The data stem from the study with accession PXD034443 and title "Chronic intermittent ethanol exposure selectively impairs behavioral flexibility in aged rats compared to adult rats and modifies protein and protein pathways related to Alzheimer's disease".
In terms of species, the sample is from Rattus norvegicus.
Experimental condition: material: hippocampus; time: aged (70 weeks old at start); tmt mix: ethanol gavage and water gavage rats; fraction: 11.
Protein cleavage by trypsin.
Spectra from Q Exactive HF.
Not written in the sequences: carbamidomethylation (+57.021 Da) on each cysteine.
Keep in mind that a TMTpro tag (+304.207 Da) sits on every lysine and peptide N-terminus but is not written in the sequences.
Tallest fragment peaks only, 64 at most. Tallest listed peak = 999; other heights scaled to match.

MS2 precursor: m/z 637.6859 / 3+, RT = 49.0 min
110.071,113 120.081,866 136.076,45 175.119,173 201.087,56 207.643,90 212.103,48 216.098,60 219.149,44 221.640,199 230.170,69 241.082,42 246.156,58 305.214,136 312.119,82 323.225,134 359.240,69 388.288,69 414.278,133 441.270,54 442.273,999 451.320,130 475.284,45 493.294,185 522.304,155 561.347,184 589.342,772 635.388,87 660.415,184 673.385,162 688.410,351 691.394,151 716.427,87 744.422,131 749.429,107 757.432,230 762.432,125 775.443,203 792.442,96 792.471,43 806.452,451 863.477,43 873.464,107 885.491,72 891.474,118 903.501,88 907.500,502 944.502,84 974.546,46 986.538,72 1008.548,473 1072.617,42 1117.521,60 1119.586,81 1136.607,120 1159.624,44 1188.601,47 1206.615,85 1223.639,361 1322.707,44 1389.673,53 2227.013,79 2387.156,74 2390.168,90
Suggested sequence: HFVSQTTGNLYIAR 99%
Calculated monoisotopic mass: 1910.0335 Da | Precursor mass error: +1.2 ppm | Cleavages seen: 13 of 13 | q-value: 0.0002 | From protein: Contactin-2 (Cntn2, P22063) | Species: Rattus norvegicus | Neutral mass: 1910.036 Da | Order not fixed by the main ion series: none
Peak annotations:
ion	m/z
b1	442.273
immonium F	120.081
b2	589.342
y8	907.500
y9	1008.548
y7	806.452
y11	1223.639
b3	688.410
b4-H2O	757.432
b4	775.443
b1²⁺	221.640
a2	561.347
a3	660.415
y1	175.119
y4	522.304
whole tag	305.214
a1	414.278
y10	1136.607
immonium H	110.071
y6	749.429
b5	903.501
y5	635.388
y11-NH3	1206.615
y10-NH3	1119.586
b5-H2O	885.491
b6-H2O	986.538
y3	359.240
int. SQ	216.098
y2	246.156
immonium Y	136.076
y12	1322.707